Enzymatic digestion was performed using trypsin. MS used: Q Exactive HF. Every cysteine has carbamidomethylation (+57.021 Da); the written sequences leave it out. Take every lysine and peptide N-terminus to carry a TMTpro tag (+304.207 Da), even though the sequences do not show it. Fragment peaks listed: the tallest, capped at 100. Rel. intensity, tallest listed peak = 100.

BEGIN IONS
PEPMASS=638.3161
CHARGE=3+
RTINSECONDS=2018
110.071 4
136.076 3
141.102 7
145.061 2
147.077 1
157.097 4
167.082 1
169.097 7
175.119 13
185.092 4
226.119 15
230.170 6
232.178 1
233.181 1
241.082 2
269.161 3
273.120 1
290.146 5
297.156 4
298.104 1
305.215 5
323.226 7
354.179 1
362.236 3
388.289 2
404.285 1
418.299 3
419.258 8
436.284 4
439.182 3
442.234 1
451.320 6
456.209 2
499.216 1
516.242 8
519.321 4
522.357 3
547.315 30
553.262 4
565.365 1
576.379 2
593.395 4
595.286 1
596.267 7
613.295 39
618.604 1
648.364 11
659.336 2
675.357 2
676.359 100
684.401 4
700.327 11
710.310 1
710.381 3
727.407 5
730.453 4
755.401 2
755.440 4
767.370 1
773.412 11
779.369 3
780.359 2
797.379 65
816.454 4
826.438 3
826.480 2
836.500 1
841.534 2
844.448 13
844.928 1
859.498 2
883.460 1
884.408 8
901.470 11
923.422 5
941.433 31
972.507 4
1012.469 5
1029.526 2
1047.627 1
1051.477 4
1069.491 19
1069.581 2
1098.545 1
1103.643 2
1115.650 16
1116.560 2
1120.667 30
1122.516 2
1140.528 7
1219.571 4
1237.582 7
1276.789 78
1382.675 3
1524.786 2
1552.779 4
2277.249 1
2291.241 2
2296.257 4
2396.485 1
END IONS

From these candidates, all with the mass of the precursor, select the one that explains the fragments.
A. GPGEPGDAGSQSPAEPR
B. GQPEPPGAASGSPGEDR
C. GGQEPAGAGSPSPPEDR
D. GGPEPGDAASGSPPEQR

Pick C, GGQEPAGAGSPSPPEDR. b and y ions matched to peaks: 2 for A, 3 for B, 22 for C and 3 for D.

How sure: 0.99
Assignments:
141.102	PA-CO internal
145.061	GS internal
157.097	SP-CO internal
167.082	SP-H2O internal
169.097	PA internal
175.119	y1
185.092	SP internal
226.119	PAG internal
273.120	y2-NH3
290.146	y2
297.156	PAGA internal
305.215	intact tag
354.179	PAGAG internal
362.236	b1
419.258	b2
439.182	PPED internal
499.216	y4-NH3
516.242	y4
519.321	a3
547.315	b3
595.286	y5-H2O
596.267	y5-NH3
613.295	y5
648.364	a4
659.336	b4-NH3
676.359	b4
700.327	y6
755.401	b5-H2O
773.412	b5
779.369	y7-H2O
780.359	y7-NH3
797.379	y7
816.454	a6
826.438	b6-H2O
844.448	b6
883.460	b7-H2O
884.408	y8
901.470	b7
923.422	y9-H2O
941.433	y9
972.507	b8
1012.469	y10
1029.526	b9
1051.477	y11-H2O
1069.491	y11
1098.545	b10-H2O
1116.560	b10
1122.516	y12-H2O
1140.528	y12
1219.571	y13-H2O
1237.582	y13